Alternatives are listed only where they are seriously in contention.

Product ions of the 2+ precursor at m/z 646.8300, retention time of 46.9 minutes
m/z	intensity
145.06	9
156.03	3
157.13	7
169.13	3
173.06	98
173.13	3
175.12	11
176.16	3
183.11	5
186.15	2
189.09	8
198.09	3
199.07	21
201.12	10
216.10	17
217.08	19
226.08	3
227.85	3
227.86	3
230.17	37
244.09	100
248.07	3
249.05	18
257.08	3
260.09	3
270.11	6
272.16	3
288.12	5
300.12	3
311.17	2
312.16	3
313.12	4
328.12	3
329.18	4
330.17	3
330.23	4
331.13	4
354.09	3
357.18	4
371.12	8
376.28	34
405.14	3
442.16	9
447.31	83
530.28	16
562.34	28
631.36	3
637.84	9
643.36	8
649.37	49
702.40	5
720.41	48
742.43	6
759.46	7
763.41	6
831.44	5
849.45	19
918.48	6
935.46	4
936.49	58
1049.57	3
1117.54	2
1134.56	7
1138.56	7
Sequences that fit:
1) DGAISEASDAK[TMT6plex] - 99%
Intensity explained: 80%; Cleavages seen: 9 of 10; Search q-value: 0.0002; Observed mass: 1291.645 Da
Interpreted peaks: 376.28 y1 | 447.31 y2 | 562.34 y3 | 649.37 y4 | 720.41 y5 | 849.45 y6 | 936.49 y7 | 1049.57 y8 | 173.06 b2 | 244.09 b3 | 357.18 b4 | 631.36 y4-H2O | 702.40 y5-H2O | 831.44 y6-H2O | 918.48 y7-H2O | 226.08 b3-H2O | 145.06 a2 | 216.10 a3 | 329.18 a4 | 173.13 int(IS-CO) | 183.11 int(IS-H2O) | 189.09 int(SE-CO) | 199.07 int(SE-H2O) | 201.12 int(IS) | 217.08 int(SE) | 270.11 int(SEA-H2O) | 272.16 int(AIS) | 288.12 int(SEA) | 312.16 int(ISE-H2O) | 330.17 int(ISE) | 230.17 intact tag

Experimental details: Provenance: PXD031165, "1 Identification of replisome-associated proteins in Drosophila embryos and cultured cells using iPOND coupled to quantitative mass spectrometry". The sample comes from Drosophila melanogaster. The sample: extract: iPOND streptavidin pull-down of EdU-labelled nascent chromatin; multiplexed conditions: EdU pulse and thymidine chase replicates. The proteins were cleaved with trypsin. Fragmentation technique: HCD.